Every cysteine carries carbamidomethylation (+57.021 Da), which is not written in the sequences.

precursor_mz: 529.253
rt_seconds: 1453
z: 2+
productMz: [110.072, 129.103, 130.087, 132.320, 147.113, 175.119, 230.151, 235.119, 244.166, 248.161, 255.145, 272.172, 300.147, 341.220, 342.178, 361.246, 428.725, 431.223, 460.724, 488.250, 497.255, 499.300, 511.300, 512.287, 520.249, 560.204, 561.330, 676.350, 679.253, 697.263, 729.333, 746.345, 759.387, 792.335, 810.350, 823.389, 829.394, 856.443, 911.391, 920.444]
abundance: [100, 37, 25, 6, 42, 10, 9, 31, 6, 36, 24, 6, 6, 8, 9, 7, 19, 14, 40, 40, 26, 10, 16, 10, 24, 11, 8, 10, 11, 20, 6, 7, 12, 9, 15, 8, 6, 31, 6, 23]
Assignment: HPM[Oxidation]DAEITK, very high, 99%
Mods: oxidation on M3
Formula: C44H72N12O16S
Bond coverage: 7 of 8
Measured neutral mass: 1056.491 Da
Stretches of unproven order: A5-E6
Matched peaks:
110.07: immonium H
129.10: y1-H2O
130.09: y1-NH3
147.11: y1
230.15: y2-H2O
235.12: b2
248.16: y2
361.25: y3
428.73: y8-CH4SO++
460.72: y8++
497.26: p-CH4SO++
520.25: p-H2O++
560.20: internal PM[Oxidation]DAE
561.33: y5
676.35: y6
679.25: b6-H2O
697.26: b6
746.35: b7-CH4SO
759.39: y7-CH4SO
792.34: b7-H2O
810.35: b7
823.39: y7
856.44: y8-CH4SO
911.39: b8
920.44: y8

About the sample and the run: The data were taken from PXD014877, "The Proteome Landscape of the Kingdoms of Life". Sample conditions: organism: Gallus gallus; fraction: high-pH fraction 7. The digest was prepared with trypsin. Run on Q Exactive, fragmented with HCD.